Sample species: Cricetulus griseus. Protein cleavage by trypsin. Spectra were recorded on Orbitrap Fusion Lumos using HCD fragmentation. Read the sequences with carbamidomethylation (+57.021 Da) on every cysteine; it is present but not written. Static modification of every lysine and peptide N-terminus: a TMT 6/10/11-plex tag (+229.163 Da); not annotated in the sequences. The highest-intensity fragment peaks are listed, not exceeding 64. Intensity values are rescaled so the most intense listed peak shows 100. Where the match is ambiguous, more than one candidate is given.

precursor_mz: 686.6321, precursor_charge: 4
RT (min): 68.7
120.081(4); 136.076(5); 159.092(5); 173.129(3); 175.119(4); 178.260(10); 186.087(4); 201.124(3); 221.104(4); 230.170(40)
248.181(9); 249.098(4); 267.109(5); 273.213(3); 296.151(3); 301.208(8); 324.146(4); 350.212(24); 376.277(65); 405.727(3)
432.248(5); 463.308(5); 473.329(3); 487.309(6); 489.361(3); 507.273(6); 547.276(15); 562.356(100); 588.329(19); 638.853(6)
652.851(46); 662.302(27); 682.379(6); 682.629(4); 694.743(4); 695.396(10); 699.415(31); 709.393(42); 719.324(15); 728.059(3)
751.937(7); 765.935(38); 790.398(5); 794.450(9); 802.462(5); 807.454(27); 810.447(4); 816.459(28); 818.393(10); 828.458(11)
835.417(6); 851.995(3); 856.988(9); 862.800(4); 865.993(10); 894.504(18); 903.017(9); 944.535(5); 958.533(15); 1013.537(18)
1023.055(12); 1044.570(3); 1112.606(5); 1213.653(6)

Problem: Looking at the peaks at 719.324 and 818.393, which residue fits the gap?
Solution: The observed gap, 99.069, agrees with the residue mass of valine (V), 99.068.

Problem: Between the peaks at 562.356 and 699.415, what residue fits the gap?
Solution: The residue matching the gap of 137.059 is histidine (H), residue mass 137.059.

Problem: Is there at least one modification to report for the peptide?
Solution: No.

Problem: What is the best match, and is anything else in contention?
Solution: AMDDGVKELLTVGQEHWK [99%]

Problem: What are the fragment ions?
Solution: 159.092 imm(W), 173.129 int TV-CO, 186.087 int GQ, 201.124 int TV, 230.170 whole tag, 249.098 int EH-H2O, 267.109 int EH, 273.213 a1, 296.151 int HW-CO, 301.208 b1, 324.146 int HW, 350.212 y3++, 376.277 y1, 405.727 y4-H2O++, 432.248 b2, 487.309 int KE, 507.273 y6++, 547.276 b3, 562.356 y2, 588.329 b7++, 652.851 b8++, 662.302 b4, 682.379 p-NH3++++, 682.629 p-NH3++++ iso1, 694.743 y14+++, 699.415 y3, 709.393 b9++, 719.324 b5, 728.059 b16+++, 765.935 b10++, 790.398 a6, 807.454 b11-H2O++, 810.447 y4-H2O, 816.459 b11++, 818.393 b6, 828.458 y4, 856.988 b12-H2O++, 865.993 b12++, 894.504 b13++, 958.533 b14++, 1013.537 y6, 1023.055 b15++, 1112.606 y7, 1213.653 y8

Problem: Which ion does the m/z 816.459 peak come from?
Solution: Ion: b11++. m/z: 816.459. Corresponds to the first 11 residues (AMDDGVKELLT), charge 2+.

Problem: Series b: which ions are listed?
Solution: b1, b2, b3, b4, b5, b6, b7, b8, b9, b10, b11, b12, b13, b14, b15 and b16.